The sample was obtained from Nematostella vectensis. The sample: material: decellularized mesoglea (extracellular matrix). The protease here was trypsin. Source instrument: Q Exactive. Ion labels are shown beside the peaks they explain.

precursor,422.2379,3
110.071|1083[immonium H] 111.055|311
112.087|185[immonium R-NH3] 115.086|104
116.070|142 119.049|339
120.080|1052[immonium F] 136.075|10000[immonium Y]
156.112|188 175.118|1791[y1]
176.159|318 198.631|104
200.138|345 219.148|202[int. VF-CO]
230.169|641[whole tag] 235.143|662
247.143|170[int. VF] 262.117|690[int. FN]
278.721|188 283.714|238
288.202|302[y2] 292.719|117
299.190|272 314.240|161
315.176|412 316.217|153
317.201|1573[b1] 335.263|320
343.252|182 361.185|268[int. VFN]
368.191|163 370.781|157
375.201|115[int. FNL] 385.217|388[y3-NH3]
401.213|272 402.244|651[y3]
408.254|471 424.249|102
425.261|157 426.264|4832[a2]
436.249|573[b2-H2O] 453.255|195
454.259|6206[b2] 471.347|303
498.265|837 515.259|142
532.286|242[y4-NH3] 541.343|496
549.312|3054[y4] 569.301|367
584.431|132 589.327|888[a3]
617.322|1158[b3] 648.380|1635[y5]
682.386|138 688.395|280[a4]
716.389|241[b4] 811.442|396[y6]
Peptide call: [+229.1629]-SHYVFNLR, probability 0.99
Monoisotopic mass: 1263.6927 Da
Error: -0.7 ppm
Cleavages seen: 7 of 7
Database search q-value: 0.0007
Measured neutral mass: 1263.692 Da